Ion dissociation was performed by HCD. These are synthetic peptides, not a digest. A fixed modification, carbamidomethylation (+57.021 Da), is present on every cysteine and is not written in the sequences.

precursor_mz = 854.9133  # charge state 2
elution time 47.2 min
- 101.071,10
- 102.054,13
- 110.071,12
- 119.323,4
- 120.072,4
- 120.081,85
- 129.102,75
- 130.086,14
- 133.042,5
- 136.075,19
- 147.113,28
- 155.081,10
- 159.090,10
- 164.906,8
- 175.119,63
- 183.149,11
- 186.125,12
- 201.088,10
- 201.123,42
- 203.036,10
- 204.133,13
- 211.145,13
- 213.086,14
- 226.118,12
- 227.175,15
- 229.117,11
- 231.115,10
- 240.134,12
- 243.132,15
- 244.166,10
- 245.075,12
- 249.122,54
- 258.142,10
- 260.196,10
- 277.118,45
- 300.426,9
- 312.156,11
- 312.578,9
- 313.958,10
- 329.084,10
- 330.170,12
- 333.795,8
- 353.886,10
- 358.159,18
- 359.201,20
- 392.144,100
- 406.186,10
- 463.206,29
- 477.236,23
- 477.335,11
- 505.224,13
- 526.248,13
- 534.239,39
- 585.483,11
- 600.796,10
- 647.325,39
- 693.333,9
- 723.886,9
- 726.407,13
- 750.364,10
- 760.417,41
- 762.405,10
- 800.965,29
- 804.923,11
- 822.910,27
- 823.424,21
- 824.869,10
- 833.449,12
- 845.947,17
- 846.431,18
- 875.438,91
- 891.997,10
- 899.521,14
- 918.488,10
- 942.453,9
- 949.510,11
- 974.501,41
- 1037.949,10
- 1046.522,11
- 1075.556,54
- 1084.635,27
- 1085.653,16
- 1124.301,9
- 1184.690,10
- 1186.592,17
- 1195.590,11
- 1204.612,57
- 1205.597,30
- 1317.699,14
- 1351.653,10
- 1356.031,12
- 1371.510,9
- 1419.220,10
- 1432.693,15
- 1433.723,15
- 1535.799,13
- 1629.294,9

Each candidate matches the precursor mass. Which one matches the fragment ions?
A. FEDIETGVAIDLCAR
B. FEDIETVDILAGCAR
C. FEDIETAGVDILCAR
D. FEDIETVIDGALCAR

FEDIETVDILAGCAR, listed as B.

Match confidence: confident
Marked peaks: y1 = 175.119, y3 = 406.186, y4 = 463.206, y5 = 534.239, y6 = 647.325, y7 = 760.417, y8 = 875.438, y9 = 974.501, y10 = 1075.556, y11 = 1204.612, y12 = 1317.699, y13 = 1432.693, b2 = 277.118, b3 = 392.144, b4 = 505.224, y11-H2O = 1186.592, a2 = 249.122, a4 = 477.236, int. TV = 201.123, int. IL = 227.175, int. DI = 229.117, int. IE = 243.132, int. ED = 245.075, int. EDI = 358.159, immonium E = 102.054, immonium F = 120.081, immonium C(cam) = 133.042